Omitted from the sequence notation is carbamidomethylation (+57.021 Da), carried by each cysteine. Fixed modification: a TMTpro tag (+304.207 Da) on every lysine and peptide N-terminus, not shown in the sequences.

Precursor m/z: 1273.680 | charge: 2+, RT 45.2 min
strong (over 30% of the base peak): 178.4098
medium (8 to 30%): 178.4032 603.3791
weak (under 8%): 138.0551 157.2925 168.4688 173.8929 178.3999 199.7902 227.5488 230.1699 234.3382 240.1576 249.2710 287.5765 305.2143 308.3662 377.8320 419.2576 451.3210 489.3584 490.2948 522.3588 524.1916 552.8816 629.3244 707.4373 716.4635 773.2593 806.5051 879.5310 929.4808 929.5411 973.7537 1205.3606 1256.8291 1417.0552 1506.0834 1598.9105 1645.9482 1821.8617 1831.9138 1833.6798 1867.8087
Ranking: {"NAIIYNNNEDFQVGQAK": "secure"}
Molecular formula: C100[13C]14H178N26[15N]4O35
Calculated mass: 2545.3422 Da
Protein match: Transketolase (TKT, P29401)
Protein positions: 477-493
Organism: Homo sapiens
Neutral mass: 2545.345 Da
Order not shown by the fragments: N6-Q12, G14-Q15
Ion assignments: 603.3791 b3; 707.4373 y4; 490.2948 b2; 716.4635 b4; 522.3588 y2; 451.3210 y1; 419.2576 b1; 879.5310 b5; 305.2143 cleaved tag; 806.5051 y5

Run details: Sampled organism(s): Homo sapiens. The sample: strain: HCT116; material: cell lysate; extract: soluble fraction after 48-58 °C heat gradient; multiplexed treatments: water control, O-acetyl-ADP-ribose, ADP-ribose, nicotinamide, NAD, AMP (1 mM each). The enzyme used for digestion was trypsin. Instrument and fragmentation method: Orbitrap Fusion Lumos, HCD.